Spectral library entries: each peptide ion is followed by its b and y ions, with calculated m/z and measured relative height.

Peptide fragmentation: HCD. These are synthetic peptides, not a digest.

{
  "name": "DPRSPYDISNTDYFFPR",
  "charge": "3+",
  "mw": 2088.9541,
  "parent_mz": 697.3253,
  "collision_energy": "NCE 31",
  "mz": [175.119, 272.172, 277.140, 358.672, 365.190, 369.188, 416.185, 419.240, 456.220, 472.727, 473.227, 516.243, 566.309, 623.789, 716.336, 729.372, 831.363, 844.399, 944.447, 945.446, 1031.479, 1059.489, 1145.522, 1146.521, 1246.570],
  "RelativeIntensity": [8, 25, 1, 12, 1, 1, 21, 25, 2, 6, 3, 2, 35, 2, 100, 44, 34, 36, 11, 29, 9, 17, 2, 23, 3],
  "annotation": ["y1", "y2", "b5++", "b6++", "y5++", "b3", "b7++", "y3", "b4", "b8++", "y7++", "b9++", "y4", "b11++", "b6", "y5", "b7", "y6", "b8", "y7", "b9", "y8", "b10", "y9", "b11"]
}

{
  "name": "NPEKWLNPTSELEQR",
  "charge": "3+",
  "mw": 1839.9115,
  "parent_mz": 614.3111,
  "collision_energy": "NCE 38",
  "mz": [175.119, 212.103, 303.178, 341.146, 384.706, 432.220, 469.241, 480.243, 545.304, 655.320, 674.347, 750.894, 761.379, 768.404, 862.427, 882.447, 959.479, 1073.522, 1186.606, 1372.686],
  "RelativeIntensity": [19, 12, 38, 8, 2, 17, 6, 11, 38, 10, 23, 1, 100, 14, 35, 6, 43, 5, 2, 2],
  "annotation": ["y1", "b2", "y2", "b3", "b6++", "y3", "b4", "y8++", "y4", "b5", "y5", "y12++", "y6", "b6", "y7", "b7", "y8", "y9", "y10", "y11"]
}

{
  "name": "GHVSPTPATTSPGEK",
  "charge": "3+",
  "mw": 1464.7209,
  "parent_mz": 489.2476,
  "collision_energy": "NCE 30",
  "mz": [147.113, 167.092, 195.088, 239.624, 276.155, 290.148, 294.156, 333.177, 338.674, 360.182, 374.193, 381.188, 430.230, 444.227, 478.241, 517.262, 579.289, 618.309, 719.357, 747.378, 790.394, 848.426, 887.447],
  "RelativeIntensity": [12, 5, 46, 7, 16, 12, 50, 6, 15, 5, 4, 71, 73, 87, 13, 41, 94, 49, 100, 12, 44, 4, 51],
  "annotation": ["y1", "y3++", "b2", "b5++", "y2", "b6++", "b3", "y3", "b7++", "y7++", "b8++", "b4", "y4", "y9++", "b5", "y5", "b6", "y6", "y7", "b8", "y8", "b9", "y9"]
}

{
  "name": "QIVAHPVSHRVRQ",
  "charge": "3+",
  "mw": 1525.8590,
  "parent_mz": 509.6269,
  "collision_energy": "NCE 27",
  "mz": [147.076, 242.150, 341.218, 391.723, 402.246, 412.255, 441.257, 489.783, 549.314, 558.313, 593.831, 643.365, 699.907, 832.468, 978.559],
  "RelativeIntensity": [1, 10, 2, 1, 1, 1, 1, 57, 2, 31, 43, 100, 5, 1, 1],
  "annotation": ["y1", "b2", "b3", "y6++", "y3", "b4", "y7++", "y8++", "b5", "y9++", "y10++", "y11++", "y12++", "b8", "y8"]
}

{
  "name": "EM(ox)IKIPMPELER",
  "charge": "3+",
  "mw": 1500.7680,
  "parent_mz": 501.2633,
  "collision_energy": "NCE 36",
  "mz": [175.119, 277.085, 304.162, 322.174, 364.704, 390.169, 417.246, 518.264, 546.288, 631.348, 643.341, 664.335, 774.381, 859.442, 871.434, 984.518],
  "RelativeIntensity": [19, 6, 3, 19, 2, 3, 22, 1, 23, 7, 100, 1, 4, 1, 7, 1],
  "annotation": ["y1", "b2", "y2", "y5++", "b6++", "b3", "y3", "b4", "y4", "b5", "y5", "b11++", "y6", "b7", "y7", "y8"]
}

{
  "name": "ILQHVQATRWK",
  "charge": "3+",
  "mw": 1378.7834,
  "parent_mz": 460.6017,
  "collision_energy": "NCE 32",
  "mz": [147.113, 227.175, 246.650, 331.193, 333.192, 355.234, 395.222, 444.756, 489.293, 492.293, 513.286, 524.307, 577.315, 590.341, 617.346, 633.857, 661.378, 789.437, 888.505, 1025.564, 1153.623],
  "RelativeIntensity": [5, 12, 1, 1, 8, 1, 2, 7, 6, 4, 100, 1, 25, 19, 2, 93, 47, 88, 69, 25, 1],
  "annotation": ["y1", "b2", "b4++", "y5++", "y2", "b3", "y6++", "y7++", "y3", "b4", "y8++", "b9++", "y9++", "y4", "b10++", "y10++", "y5", "y6", "y7", "y8", "y9"]
}